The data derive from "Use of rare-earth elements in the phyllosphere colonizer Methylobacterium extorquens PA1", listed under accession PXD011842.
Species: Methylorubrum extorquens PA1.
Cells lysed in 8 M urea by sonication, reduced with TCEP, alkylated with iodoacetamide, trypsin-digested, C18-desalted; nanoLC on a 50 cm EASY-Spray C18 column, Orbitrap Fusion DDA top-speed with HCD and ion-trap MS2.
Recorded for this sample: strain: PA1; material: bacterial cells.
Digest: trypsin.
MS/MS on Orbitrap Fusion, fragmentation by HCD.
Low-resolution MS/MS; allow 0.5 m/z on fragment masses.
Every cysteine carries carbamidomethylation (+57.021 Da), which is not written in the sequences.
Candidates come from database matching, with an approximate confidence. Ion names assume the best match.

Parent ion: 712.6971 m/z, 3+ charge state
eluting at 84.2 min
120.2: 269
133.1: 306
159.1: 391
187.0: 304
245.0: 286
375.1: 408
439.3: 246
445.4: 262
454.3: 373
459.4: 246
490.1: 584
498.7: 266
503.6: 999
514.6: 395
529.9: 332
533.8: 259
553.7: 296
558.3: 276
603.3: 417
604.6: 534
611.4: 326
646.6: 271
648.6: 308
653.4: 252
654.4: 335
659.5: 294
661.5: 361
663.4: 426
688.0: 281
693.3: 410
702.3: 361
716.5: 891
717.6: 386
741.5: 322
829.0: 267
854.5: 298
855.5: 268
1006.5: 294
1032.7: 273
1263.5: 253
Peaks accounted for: y3+ +EAR 375.1, y4+ +D 490.1, y5+ +I 603.3, y6+ +L 716.5, y12++ 688.0, b6+ 663.4, b8++ +VD 439.3, b9+ +E 1006.5, b9++ 503.6, b10++ +V 553.7, b12++ +DS 654.4, immonium F 120.2, y6+ 13C 717.6
Candidate: GHHFAIVDEVDSILIDEAR, very high
Precursor error: +2.2 ppm
Share of listed intensity explained: 41%
Backbone bonds with an ion: 10 of 18
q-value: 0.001
Taxon: Methylorubrum extorquens
Measured neutral mass: 2135.069 Da
Order not fixed by the main ion series: G1-I6, D11-S12, E17-R19